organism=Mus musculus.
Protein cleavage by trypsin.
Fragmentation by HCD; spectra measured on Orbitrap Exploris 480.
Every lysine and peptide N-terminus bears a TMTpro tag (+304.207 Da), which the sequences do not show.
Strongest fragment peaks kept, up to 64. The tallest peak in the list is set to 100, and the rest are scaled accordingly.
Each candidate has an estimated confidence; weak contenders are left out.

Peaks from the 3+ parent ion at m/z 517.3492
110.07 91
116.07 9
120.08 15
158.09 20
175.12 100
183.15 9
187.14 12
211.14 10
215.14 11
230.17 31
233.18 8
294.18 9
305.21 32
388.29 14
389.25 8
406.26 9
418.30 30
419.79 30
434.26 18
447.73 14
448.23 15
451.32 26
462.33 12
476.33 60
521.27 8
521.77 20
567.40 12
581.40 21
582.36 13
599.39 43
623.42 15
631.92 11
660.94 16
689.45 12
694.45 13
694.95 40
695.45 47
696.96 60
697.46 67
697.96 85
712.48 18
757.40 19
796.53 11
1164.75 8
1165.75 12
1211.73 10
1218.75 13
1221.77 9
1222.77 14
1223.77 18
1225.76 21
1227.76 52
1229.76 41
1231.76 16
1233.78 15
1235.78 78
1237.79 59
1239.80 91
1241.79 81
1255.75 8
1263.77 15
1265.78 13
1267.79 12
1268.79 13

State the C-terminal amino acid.
The residue is arginine (R).

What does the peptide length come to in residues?
Length: 8 residues.

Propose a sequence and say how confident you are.
TKLPLTLR [almost certain, 99%]

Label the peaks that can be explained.
158.09 -> y1-NH3+, 175.12 -> y1+, 305.21 -> cleaved tag, 389.25 -> y3+, 406.26 -> b1+, 419.79 -> b2++, 476.33 -> b3++, 581.40 -> b5++, 582.36 -> y5-NH3+, 599.39 -> y5+, 631.92 -> b6++, 695.45 -> y6-NH3+, 712.48 -> y6+

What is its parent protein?
Conserved oligomeric Golgi complex subunit 3 (Cog3, Q8CI04), residues 751 to 758.